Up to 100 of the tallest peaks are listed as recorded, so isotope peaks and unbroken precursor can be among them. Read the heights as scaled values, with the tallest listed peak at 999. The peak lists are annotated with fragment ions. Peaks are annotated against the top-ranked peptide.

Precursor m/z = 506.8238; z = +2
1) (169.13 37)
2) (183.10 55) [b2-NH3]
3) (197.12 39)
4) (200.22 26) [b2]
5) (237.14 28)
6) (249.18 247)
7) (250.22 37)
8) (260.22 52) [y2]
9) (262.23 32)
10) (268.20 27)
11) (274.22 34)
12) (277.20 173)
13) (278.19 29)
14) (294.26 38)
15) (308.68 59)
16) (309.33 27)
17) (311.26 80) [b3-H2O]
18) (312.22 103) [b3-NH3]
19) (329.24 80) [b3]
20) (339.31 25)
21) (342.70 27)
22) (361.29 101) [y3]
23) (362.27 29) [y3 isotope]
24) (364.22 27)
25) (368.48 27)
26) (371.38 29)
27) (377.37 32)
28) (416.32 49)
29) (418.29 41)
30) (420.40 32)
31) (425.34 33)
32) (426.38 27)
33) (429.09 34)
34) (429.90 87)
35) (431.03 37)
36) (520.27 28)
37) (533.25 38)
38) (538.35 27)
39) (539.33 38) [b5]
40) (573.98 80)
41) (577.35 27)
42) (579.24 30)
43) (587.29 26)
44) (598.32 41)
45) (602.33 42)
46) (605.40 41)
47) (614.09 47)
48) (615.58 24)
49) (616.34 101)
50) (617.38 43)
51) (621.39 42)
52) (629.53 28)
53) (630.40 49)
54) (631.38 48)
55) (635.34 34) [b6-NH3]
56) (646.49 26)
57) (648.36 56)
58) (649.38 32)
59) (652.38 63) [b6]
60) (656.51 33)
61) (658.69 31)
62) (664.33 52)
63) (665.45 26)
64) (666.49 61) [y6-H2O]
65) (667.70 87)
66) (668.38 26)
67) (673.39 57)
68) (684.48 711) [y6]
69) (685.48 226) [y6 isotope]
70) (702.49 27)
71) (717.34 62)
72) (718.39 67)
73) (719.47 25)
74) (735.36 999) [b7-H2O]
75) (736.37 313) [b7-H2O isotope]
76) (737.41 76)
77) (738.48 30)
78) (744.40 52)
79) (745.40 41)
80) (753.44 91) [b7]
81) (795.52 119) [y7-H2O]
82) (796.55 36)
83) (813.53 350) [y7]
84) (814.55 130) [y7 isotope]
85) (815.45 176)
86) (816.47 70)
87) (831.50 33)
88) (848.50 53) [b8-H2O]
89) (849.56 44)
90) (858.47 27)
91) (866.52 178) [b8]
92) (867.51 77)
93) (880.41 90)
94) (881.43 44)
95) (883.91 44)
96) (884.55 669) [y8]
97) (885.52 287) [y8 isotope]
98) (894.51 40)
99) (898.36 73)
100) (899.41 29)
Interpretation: KAEPLLTLK
Match probability: 99%
Modified residues: none | Molecular formula: C47H85N11O13 | Calculated mass: 1011.6328 Da | Bond coverage: 7 of 8 | Protein: Deoxyribodipyrimidine photolyase-class I (phr, Q6ML17) | Protein positions: 183-191 | Neutral mass: 1011.633 Da

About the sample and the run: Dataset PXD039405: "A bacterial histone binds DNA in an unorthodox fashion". The sample: organism: Bdellovibrio bacteriovorus; material: cells; extract: sucrose gradient top fraction (soluble cytosolic proteins); method: LTQ Orbitrap Velos, CID, 120 min stepped gradient. The digest was prepared with trypsin. The data were collected using CID fragmentation. MS2 resolution: low (0.5 m/z tolerance).